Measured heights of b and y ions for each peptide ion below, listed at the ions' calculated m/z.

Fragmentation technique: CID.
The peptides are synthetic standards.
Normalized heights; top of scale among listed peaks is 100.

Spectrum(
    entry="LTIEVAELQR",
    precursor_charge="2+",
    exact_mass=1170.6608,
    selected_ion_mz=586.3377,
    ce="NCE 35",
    peak_mz=np.array([175.119, 215.139, 303.178, 308.674, 328.223, 358.208, 416.262, 422.730, 457.266, 479.272, 529.796, 545.304, 556.334, 616.341, 627.371, 715.410, 756.414, 844.452, 869.498, 957.536, 997.556, 1058.584]),
    y=np.array([4, 11, 24, 1, 3, 1, 28, 1, 24, 52, 5, 55, 36, 100, 19, 57, 12, 50, 15, 42, 15, 3]),
    annotation=["y1", "b2", "y2", "y5^2+", "b3", "y6^2+", "y3", "y7^2+", "b4", "y8^2+", "y9^2+", "y4", "b5", "y5", "b6", "y6", "b7", "y7", "b8", "y8", "b9", "y9"]
)

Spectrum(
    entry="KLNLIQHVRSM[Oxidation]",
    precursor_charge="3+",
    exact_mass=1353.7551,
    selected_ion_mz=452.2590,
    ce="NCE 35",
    peak_mz=np.array([166.053, 205.097, 235.160, 242.186, 253.085, 291.702, 323.160, 356.229, 387.190, 409.186, 424.261, 443.732, 469.313, 473.795, 500.274, 508.255, 551.846, 557.295, 582.397, 595.362, 613.837, 645.314, 710.456, 773.372, 847.515, 886.456, 946.583, 999.540]),
    y=np.array([2, 1, 1, 2, 2, 2, 19, 1, 3, 18, 18, 5, 8, 2, 7, 27, 2, 50, 20, 3, 100, 30, 8, 10, 1, 2, 1, 1]),
    annotation=["y1", "y3^2+", "b4^2+", "b2", "y2", "b5^2+", "y5^2+", "b3", "y6^2+", "y3", "b7^2+", "y7^2+", "b4", "b8^2+", "y8^2+", "y4", "b9^2+", "y9^2+", "b5", "b10^2+", "y10^2+", "y5", "b6", "y6", "b7", "y7", "b8", "y8"]
)

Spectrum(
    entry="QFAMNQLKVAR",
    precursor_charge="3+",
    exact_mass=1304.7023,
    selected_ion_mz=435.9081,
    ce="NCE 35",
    peak_mz=np.array([173.116, 175.119, 237.163, 246.156, 276.134, 293.705, 345.224, 347.171, 357.735, 414.756, 473.319, 478.212, 480.276, 481.250, 515.795, 530.784, 586.404, 589.329, 592.255, 720.313, 961.492]),
    y=np.array([1, 2, 8, 2, 4, 5, 4, 1, 18, 100, 1, 1, 35, 20, 45, 4, 1, 2, 1, 1, 1]),
    annotation=["y3^2+", "y1", "y4^2+", "y2", "b2", "y5^2+", "y3", "b3", "y6^2+", "y7^2+", "y4", "b4", "y8^2+", "b8^2+", "y9^2+", "b9^2+", "y5", "y10^2+", "b5", "b6", "b8"]
)

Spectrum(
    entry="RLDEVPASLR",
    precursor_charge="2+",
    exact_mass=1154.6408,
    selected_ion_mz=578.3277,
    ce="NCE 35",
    peak_mz=np.array([175.119, 270.192, 272.166, 288.203, 307.169, 321.700, 355.695, 375.235, 385.219, 386.222, 391.214, 434.730, 443.735, 446.272, 491.272, 500.277, 514.262, 543.325, 613.330, 642.393, 710.383, 771.436, 781.420, 868.452, 886.463, 981.536, 999.547]),
    y=np.array([10, 7, 1, 4, 1, 1, 1, 2, 88, 12, 1, 1, 1, 1, 1, 5, 42, 26, 34, 50, 1, 100, 14, 19, 19, 28, 22]),
    annotation=["y1", "b2", "y5^2+", "y2", "b5^2+", "y6^2+", "b6^2+", "y3", "b3", "y7^2+", "b7^2+", "b8^2+", "y8^2+", "y4", "b9^2+", "y9^2+", "b4", "y5", "b5", "y6", "b6", "y7", "b7", "b8", "y8", "b9", "y9"]
)

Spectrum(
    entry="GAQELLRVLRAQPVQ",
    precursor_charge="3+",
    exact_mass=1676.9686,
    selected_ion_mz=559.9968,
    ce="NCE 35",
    peak_mz=np.array([246.145, 257.124, 343.198, 384.722, 386.167, 406.243, 434.256, 455.777, 471.256, 490.798, 499.251, 533.828, 542.293, 568.849, 590.370, 604.367, 612.335, 646.912, 668.396, 698.394, 711.433, 716.923, 766.457, 775.462, 811.478, 867.505, 910.547]),
    y=np.array([1, 1, 6, 1, 1, 1, 1, 1, 1, 1, 1, 1, 1, 1, 1, 1, 1, 1, 20, 1, 1, 1, 100, 1, 1, 1, 1]),
    annotation=["y2", "b3", "y3", "b7^2+", "b4", "y7^2+", "b8^2+", "y8^2+", "y4", "b9^2+", "b5", "y9^2+", "y5", "b10^2+", "y10^2+", "b11^2+", "b6", "y11^2+", "b12^2+", "y6", "y12^2+", "b13^2+", "b14^2+", "y13^2+", "y7", "b8", "y8"]
)

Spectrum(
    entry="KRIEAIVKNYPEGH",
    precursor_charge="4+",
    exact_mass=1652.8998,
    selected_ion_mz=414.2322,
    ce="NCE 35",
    peak_mz=np.array([143.105, 156.077, 200.127, 213.098, 220.100, 237.822, 264.169, 270.845, 282.136, 285.203, 299.687, 301.632, 313.543, 315.159, 342.141, 352.854, 356.229, 358.654, 376.533, 398.287, 405.763, 405.912, 422.701, 438.263, 439.194, 457.242, 469.811, 472.235, 500.284, 509.276, 527.330, 528.777, 564.296, 598.367, 602.257, 685.359, 711.451, 716.300, 721.412, 810.520, 844.395, 943.463, 1052.657]),
    y=np.array([1, 10, 1, 9, 15, 1, 1, 1, 1, 1, 1, 7, 1, 1, 12, 6, 6, 8, 3, 10, 100, 100, 4, 8, 58, 2, 11, 24, 5, 17, 3, 10, 18, 1, 9, 1, 1, 5, 1, 3, 1, 1, 1]),
    annotation=["b2^2+", "y1", "b5^3+", "y2", "y4^2+", "b6^3+", "b4^2+", "b7^3+", "y7^3+", "b2", "b5^2+", "y5^2+", "b8^3+", "y8^3+", "y3", "y9^3+", "b6^2+", "y6^2+", "y10^3+", "b3", "b7^2+", "b10^3+", "y7^2+", "b11^3+", "y4", "y12^3+", "b8^2+", "y8^2+", "b13^3+", "y13^3+", "b4", "y9^2+", "y10^2+", "b5", "y5", "y12^2+", "b6", "y6", "b12^2+", "b7", "y7", "y8", "b9"]
)

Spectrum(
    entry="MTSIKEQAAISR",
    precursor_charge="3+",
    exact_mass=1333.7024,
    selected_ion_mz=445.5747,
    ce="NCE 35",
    peak_mz=np.array([175.119, 188.121, 223.640, 233.095, 259.158, 262.151, 281.157, 320.127, 323.188, 345.678, 375.235, 409.707, 433.212, 446.272, 451.756, 480.745, 508.298, 517.309, 537.287, 551.814, 561.307, 580.803, 602.338, 645.368, 690.349, 774.410, 818.408, 889.445, 902.505, 960.482]),
    y=np.array([2, 1, 1, 20, 1, 4, 1, 1, 1, 1, 9, 4, 1, 1, 4, 3, 7, 4, 1, 100, 1, 1, 96, 1, 1, 2, 1, 1, 1, 1]),
    annotation=["y1", "y3^2+", "y4^2+", "b2", "y5^2+", "y2", "b5^2+", "b3", "y6^2+", "b6^2+", "y3", "b7^2+", "b4", "y4", "y8^2+", "b9^2+", "y9^2+", "y5", "b10^2+", "y10^2+", "b5", "b11^2+", "y11^2+", "y6", "b6", "y7", "b7", "b8", "y8", "b9"]
)

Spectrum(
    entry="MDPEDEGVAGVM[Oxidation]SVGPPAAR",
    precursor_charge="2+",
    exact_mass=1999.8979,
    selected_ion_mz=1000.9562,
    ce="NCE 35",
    peak_mz=np.array([317.193, 344.127, 414.246, 473.170, 500.766, 511.299, 529.277, 568.320, 588.197, 614.329, 642.840, 667.389, 707.361, 717.240, 754.421, 764.875, 774.261, 829.396, 873.329, 877.923, 901.456, 935.436, 944.367, 1057.546, 1100.456, 1128.583, 1227.651, 1247.492, 1284.673, 1334.524, 1413.715, 1433.592, 1490.614, 1528.742, 1587.667, 1657.785, 1684.719, 1754.838, 1755.756, 1826.794]),
    y=np.array([1, 1, 1, 1, 1, 25, 1, 70, 3, 1, 1, 8, 1, 10, 18, 1, 2, 2, 36, 100, 28, 1, 37, 58, 18, 60, 6, 12, 18, 5, 10, 44, 25, 4, 1, 1, 1, 1, 3, 4]),
    annotation=["y3", "b3", "y4", "b4", "y10^2+", "y5", "y11^2+", "y6", "b5", "y13^2+", "y14^2+", "y7", "y15^2+", "b6", "y8", "y16^2+", "b7", "y17^2+", "b8", "y18^2+", "y9", "y19^2+", "b9", "y11", "b11", "y12", "y13", "b12", "y14", "b13", "y15", "b14", "b15", "y16", "b16", "y17", "b17", "y18", "b18", "b19"]
)

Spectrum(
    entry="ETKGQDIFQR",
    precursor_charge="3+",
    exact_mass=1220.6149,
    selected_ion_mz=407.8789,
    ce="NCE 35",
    peak_mz=np.array([152.092, 175.119, 180.100, 208.611, 225.627, 231.098, 272.640, 303.178, 330.153, 339.682, 359.193, 386.695, 403.711, 416.214, 432.222, 450.246, 460.230, 496.270, 524.259, 544.273, 546.793, 563.330, 659.299, 678.357, 772.384, 806.416, 863.437, 919.452, 1047.510]),
    y=np.array([1, 2, 1, 1, 1, 1, 1, 19, 1, 1, 1, 5, 1, 1, 1, 100, 1, 1, 1, 1, 1, 3, 2, 1, 1, 1, 1, 1, 1]),
    annotation=["y2^2+", "y1", "b3^2+", "b4^2+", "y3^2+", "b2", "b5^2+", "y2", "b6^2+", "y5^2+", "b3", "b7^2+", "y6^2+", "b4", "y7^2+", "y3", "b8^2+", "y8^2+", "b9^2+", "b5", "y9^2+", "y4", "b6", "y5", "b7", "y6", "y7", "b8", "b9"]
)

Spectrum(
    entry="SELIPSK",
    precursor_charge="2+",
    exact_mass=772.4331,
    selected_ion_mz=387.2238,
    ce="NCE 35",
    peak_mz=np.array([147.113, 217.082, 222.644, 234.145, 279.186, 330.166, 331.198, 343.708, 443.250, 444.282, 540.303, 557.366, 627.335, 686.408]),
    y=np.array([6, 47, 1, 1, 1, 16, 27, 16, 13, 20, 1, 100, 7, 15]),
    annotation=["y1", "b2", "y4^2+", "y2", "y5^2+", "b3", "y3", "y6^2+", "b4", "y4", "b5", "y5", "b6", "y6"]
)

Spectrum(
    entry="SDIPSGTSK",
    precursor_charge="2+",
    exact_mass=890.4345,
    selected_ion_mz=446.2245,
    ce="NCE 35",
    peak_mz=np.array([147.113, 203.066, 234.145, 240.127, 316.150, 335.193, 345.195, 392.214, 402.709, 413.203, 479.246, 500.235, 557.257, 576.299, 658.304, 689.383, 745.336, 804.410]),
    y=np.array([1, 6, 1, 1, 34, 1, 12, 1, 1, 2, 3, 1, 1, 100, 1, 12, 1, 1]),
    annotation=["y1", "b2", "y2", "y5^2+", "b3", "y3", "y7^2+", "y4", "y8^2+", "b4", "y5", "b5", "b6", "y6", "b7", "y7", "b8", "y8"]
)

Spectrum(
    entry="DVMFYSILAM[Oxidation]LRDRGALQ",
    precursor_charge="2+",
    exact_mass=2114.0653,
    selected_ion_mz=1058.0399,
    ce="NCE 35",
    peak_mz=np.array([331.198, 346.143, 388.219, 493.212, 538.287, 544.320, 630.348, 656.275, 659.347, 730.406, 743.307, 786.383, 811.938, 815.448, 856.391, 864.434, 885.472, 892.945, 928.463, 928.532, 950.992, 969.475, 1000.526, 1040.512, 1075.568, 1146.605, 1187.547, 1259.689, 1300.632, 1372.773, 1456.733, 1459.805, 1571.760, 1622.868, 1727.861, 1769.937, 1784.882, 1855.919, 1969.003]),
    y=np.array([1, 3, 1, 3, 1, 62, 1, 4, 8, 1, 2, 1, 1, 1, 4, 9, 2, 2, 10, 10, 3, 100, 32, 11, 1, 2, 3, 1, 1, 1, 4, 1, 28, 1, 1, 1, 1, 1, 1]),
    annotation=["y3", "b3", "y4", "b4", "y9^2+", "y5", "y11^2+", "b5", "y6", "y13^2+", "b6", "b13^2+", "y14^2+", "y7", "b7", "b14^2+", "y15^2+", "b15^2+", "b16^2+", "y8", "y16^2+", "b8", "y17^2+", "b9", "y9", "y10", "b10", "y11", "b11", "y12", "b12", "y13", "b13", "y14", "b14", "y15", "b15", "b16", "b17"]
)

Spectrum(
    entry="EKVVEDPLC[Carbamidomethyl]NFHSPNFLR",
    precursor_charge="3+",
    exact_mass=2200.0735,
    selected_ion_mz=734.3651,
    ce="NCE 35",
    peak_mz=np.array([258.145, 288.203, 293.166, 357.213, 367.203, 399.206, 435.271, 435.733, 456.282, 509.267, 535.763, 549.314, 566.288, 585.324, 646.304, 646.367, 666.319, 700.351, 702.846, 733.399, 751.372, 778.364, 808.886, 826.891, 870.458, 873.407, 883.912, 910.488, 922.941, 957.446, 972.475, 1013.988, 1017.526, 1036.523, 1070.519, 1131.569, 1184.562, 1291.600, 1331.630, 1404.684, 1501.737, 1555.721, 1745.806]),
    y=np.array([3, 1, 1, 11, 1, 1, 3, 3, 3, 1, 1, 5, 2, 3, 20, 20, 1, 10, 5, 1, 100, 3, 41, 1, 7, 48, 1, 1, 67, 1, 68, 2, 1, 1, 1, 2, 1, 1, 1, 1, 1, 1, 1]),
    annotation=["b2", "y2", "b5^2+", "b3", "y6^2+", "b7^2+", "y3", "y7^2+", "b4", "y8^2+", "b9^2+", "y4", "y9^2+", "b5", "y10^2+", "y5", "b11^2+", "b6", "y11^2+", "y6", "y12^2+", "b13^2+", "y13^2+", "b14^2+", "y7", "y14^2+", "b15^2+", "b8", "y15^2+", "b16^2+", "y16^2+", "b17^2+", "y8", "y17^2+", "b9", "y9", "b10", "y10", "b11", "y11", "y12", "b13", "y14"]
)

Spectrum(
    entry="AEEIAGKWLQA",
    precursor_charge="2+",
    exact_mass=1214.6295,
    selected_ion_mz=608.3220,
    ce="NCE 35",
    peak_mz=np.array([201.087, 218.114, 323.190, 330.130, 331.198, 350.187, 351.700, 387.219, 443.214, 443.227, 499.769, 508.282, 514.251, 517.277, 563.798, 571.272, 645.372, 699.367, 702.393, 773.430, 885.446, 886.515, 998.531, 1015.557, 1126.589]),
    y=np.array([8, 8, 1, 8, 5, 1, 1, 1, 15, 15, 17, 10, 25, 6, 100, 6, 4, 9, 34, 21, 9, 9, 39, 3, 1]),
    annotation=["b2", "y2", "y5^2+", "b3", "y3", "b7^2+", "y6^2+", "y7^2+", "b4", "b8^2+", "b9^2+", "y9^2+", "b5", "y4", "b10^2+", "b6", "y5", "b7", "y6", "y7", "b8", "y8", "b9", "y9", "b10"]
)